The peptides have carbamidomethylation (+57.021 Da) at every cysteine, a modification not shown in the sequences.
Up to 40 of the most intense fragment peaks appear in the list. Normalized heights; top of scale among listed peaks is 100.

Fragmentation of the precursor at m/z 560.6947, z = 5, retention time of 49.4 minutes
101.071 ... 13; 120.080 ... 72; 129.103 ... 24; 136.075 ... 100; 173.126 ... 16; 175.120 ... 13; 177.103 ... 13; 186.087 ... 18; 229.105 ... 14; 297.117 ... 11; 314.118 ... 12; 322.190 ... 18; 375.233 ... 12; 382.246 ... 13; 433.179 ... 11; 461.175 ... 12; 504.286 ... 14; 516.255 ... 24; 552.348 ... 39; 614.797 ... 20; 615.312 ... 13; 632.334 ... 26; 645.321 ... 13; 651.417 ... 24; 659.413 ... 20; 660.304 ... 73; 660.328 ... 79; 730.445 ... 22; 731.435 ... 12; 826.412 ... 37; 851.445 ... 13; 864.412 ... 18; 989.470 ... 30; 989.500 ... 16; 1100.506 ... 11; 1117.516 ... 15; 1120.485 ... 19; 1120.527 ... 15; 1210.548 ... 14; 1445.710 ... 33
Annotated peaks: 175.120 [y1 +R], 375.233 [y3 +VT], 632.334 [y5 +QE], 826.412 [y7 +GH], 989.470 [y8 +Y], 1445.710 [y12], 552.348 [b6], 651.417 [b7 +V], 615.312 [y5-NH3], 1100.506 [y9-NH3], 382.246 [int(KPGV)], 645.321 [int(PGVVYE)], 101.071 [Imm-Q], 136.075 [Imm-Y]
Top candidate: GLKPGVVYEGQLISIQQYGHQEVTR [90%]
Formula: C125H199N35O38
Calculated monoisotopic mass: 2798.4715 Da
Share of listed intensity explained: 39%
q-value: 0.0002
Observed mass: 2798.437 Da

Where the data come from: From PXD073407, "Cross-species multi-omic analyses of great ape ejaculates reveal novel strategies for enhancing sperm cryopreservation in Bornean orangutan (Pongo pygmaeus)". The study's record names Pan troglodytes and Pongo pygmaeus. Recorded for this sample: material: seminal plasma. The proteins had been digested by trypsin. Instrument = Orbitrap Fusion.